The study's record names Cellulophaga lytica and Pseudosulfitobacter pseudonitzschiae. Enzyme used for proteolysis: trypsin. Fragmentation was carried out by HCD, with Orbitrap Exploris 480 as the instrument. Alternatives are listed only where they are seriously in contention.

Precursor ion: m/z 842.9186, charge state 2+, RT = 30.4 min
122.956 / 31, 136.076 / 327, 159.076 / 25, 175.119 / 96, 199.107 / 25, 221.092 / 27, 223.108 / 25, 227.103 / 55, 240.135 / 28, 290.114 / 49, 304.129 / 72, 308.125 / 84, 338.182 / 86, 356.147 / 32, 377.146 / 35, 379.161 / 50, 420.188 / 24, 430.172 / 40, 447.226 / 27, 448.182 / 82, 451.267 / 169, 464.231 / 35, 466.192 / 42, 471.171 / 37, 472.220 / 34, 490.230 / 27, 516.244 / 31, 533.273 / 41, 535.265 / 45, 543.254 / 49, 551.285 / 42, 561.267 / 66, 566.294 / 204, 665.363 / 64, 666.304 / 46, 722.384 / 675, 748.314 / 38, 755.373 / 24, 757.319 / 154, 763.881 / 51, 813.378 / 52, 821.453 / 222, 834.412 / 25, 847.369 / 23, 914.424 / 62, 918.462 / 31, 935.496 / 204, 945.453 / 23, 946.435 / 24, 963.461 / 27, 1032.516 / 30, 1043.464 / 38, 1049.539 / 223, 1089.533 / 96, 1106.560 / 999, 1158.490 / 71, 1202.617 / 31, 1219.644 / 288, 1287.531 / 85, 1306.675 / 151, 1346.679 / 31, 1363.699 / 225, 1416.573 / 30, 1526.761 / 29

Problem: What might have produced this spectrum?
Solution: ASYGSLGNNVGVDLYR (confidence 99%)

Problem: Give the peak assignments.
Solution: imm. Y at 136.08, b2 at 159.08, y1 at 175.12, int(YG) at 221.09, int(SYG-H2O) at 290.11, b3-H2O at 304.13, int(SYG) at 308.13, y2 at 338.18, b4 at 379.16, b5-H2O at 448.18, y3 at 451.27, b5 at 466.19, b6-H2O at 561.27, y4 at 566.29, y5 at 665.36, y6 at 722.38, y14-NH3++ at 755.37, y14++ at 763.88, y7 at 821.45, precursor-NH3++ at 834.41, y8-NH3 at 918.46, y8 at 935.50, b10-NH3 at 946.44, b10 at 963.46, y9-NH3 at 1032.52, y9 at 1049.54, y10-NH3 at 1089.53, y10 at 1106.56, y11-NH3 at 1202.62, y11 at 1219.64, y12 at 1306.68, y13-NH3 at 1346.68, y13 at 1363.70, y14 at 1526.76

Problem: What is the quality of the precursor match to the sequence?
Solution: The theoretical m/z is 842.9181, which gives an error of +0.6 ppm.